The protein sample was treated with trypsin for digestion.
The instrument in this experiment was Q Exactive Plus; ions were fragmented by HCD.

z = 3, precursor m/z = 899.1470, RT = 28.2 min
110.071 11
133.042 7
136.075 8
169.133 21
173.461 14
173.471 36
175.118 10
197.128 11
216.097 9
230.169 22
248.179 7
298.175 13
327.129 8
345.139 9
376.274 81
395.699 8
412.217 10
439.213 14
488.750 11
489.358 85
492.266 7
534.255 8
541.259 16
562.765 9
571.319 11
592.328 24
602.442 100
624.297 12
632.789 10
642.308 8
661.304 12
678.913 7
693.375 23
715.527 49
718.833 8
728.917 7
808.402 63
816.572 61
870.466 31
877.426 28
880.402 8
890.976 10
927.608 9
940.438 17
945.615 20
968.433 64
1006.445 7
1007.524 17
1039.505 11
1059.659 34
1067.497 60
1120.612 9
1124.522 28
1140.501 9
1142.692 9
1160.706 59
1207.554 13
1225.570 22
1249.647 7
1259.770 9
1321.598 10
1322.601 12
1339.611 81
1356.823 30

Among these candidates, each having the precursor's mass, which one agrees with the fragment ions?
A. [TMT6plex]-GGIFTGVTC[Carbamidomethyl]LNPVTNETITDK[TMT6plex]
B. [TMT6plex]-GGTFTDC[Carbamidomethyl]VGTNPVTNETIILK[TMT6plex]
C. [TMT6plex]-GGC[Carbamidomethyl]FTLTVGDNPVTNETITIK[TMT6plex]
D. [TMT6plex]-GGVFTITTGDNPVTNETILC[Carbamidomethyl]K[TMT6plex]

Answer: B
Compare the matched b and y ions: 1 for A, 19 for B, 2 for C and 1 for D.

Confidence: 99%
Fragment annotation: 133.042 [immonium C(cam)], 169.133 [internal-PV-CO], 197.128 [internal-PV], 216.097 [internal-TN], 230.169 [cleaved tag], 298.175 [internal-PVT], 327.129 [internal-TNE-H2O], 345.139 [internal-TNE], 376.274 [y1], 412.217 [internal-TNPV], 489.358 [y2], 541.259 [internal-PVTNE], 592.328 [b4], 602.442 [y3], 642.308 [internal-PVTNET], 678.913 [y10++], 693.375 [b5], 715.527 [y4], 808.402 [b6], 816.572 [y5], 927.608 [y6-H2O], 940.438 [a7], 945.615 [y6], 968.433 [b7], 1039.505 [a8], 1059.659 [y7], 1067.497 [b8], 1124.522 [b9], 1142.692 [y8-H2O], 1160.706 [y8], 1207.554 [b10-H2O], 1225.570 [b10], 1259.770 [y9], 1321.598 [b11-H2O], 1322.601 [b11-H2O iso1], 1339.611 [b11], 1356.823 [y10]
Further peaks fit a co-eluting peptide: [TMT6plex]-FDVC[Carbamidomethyl]ETETAYELHGELPGLER (3+), giving 175.118 [y1], 492.266 [b2], 571.319 [y5], 870.466 [y8], 880.402 [b5], 1007.524 [y9], 1120.612 [y10], 1249.647 [y11]